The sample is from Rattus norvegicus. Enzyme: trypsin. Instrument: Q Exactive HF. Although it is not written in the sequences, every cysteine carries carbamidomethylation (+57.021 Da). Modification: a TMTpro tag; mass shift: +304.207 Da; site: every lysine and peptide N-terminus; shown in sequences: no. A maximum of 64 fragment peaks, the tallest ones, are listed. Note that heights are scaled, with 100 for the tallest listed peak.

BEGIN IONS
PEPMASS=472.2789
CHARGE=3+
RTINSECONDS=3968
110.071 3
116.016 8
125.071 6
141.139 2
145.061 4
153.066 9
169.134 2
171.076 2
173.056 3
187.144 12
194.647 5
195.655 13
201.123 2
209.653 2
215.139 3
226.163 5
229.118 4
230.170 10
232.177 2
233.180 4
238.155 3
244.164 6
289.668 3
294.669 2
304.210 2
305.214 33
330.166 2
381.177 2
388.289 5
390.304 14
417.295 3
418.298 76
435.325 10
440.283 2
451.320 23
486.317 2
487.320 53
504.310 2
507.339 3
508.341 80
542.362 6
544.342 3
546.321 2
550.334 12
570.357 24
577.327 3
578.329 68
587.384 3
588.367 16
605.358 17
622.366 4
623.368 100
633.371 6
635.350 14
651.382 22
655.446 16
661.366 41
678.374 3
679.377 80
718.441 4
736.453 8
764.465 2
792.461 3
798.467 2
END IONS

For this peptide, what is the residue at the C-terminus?
Residue: lysine (K).

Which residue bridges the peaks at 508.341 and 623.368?
Here the gap is 115.027, a match for aspartate (D) with its residue mass of 115.027.

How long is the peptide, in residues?
It contains 7 residues.

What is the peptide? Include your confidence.
#1 LCTLDGK (prob. 99%)

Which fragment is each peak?
145.061: DG-CO internal
173.056: DG internal
187.144: TL-CO internal
201.123: LD-CO internal
215.139: TL internal
226.163: y1²⁺
229.118: LD internal
305.214: intact tag
330.166: TLD internal
390.304: a1
418.298: b1
451.320: y1
508.341: y2
550.334: a2
578.329: b2
605.358: y3-H2O
623.368: y3
651.382: a3
661.366: b3-H2O
679.377: b3
718.441: y4-H2O
736.453: y4
764.465: a4
792.461: b4

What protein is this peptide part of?
Serine/threonine-protein kinase DCLK2 (Dclk2, Q5MPA9), residues 244 to 250.

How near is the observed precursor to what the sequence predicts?
A theoretical m/z of 472.2788 puts the error at +0.1 ppm.